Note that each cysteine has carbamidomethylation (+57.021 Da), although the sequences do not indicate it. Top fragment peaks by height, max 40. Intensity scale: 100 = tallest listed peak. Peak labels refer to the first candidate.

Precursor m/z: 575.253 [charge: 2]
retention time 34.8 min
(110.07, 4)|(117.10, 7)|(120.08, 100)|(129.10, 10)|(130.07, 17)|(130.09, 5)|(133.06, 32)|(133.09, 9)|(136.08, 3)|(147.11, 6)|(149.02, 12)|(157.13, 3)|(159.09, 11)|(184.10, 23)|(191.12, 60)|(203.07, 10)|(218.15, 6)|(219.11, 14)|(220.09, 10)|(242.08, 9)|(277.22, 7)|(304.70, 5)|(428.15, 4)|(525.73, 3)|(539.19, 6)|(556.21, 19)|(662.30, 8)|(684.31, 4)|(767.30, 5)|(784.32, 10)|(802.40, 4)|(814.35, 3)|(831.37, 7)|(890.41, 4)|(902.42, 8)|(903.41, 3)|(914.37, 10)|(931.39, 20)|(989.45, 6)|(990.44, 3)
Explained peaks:
* 147.11 = y1 +K
* 218.15 = y2 +A
* 662.30 = y6
* 890.41 = y7 +K[Succinyl]
* 525.73 = y8²⁺ +C
* 129.10 = y1-H2O
* 130.09 = y1-NH3
* 914.37 = b7-H2O
Best hit: VCK[Succinyl]DAEEAK (40%)
Measured neutral mass: 1148.491 Da

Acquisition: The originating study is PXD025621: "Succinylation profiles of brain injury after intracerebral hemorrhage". Sampled organism(s): Mus musculus. Conditions of this sample: strain: C57BL/6; material: brain tissue; treatment: sham (saline injection); time: 3 days after surgery; extract: succinyllysine-enriched peptides. The protease used was trypsin. Acquired on Q Exactive HF with HCD.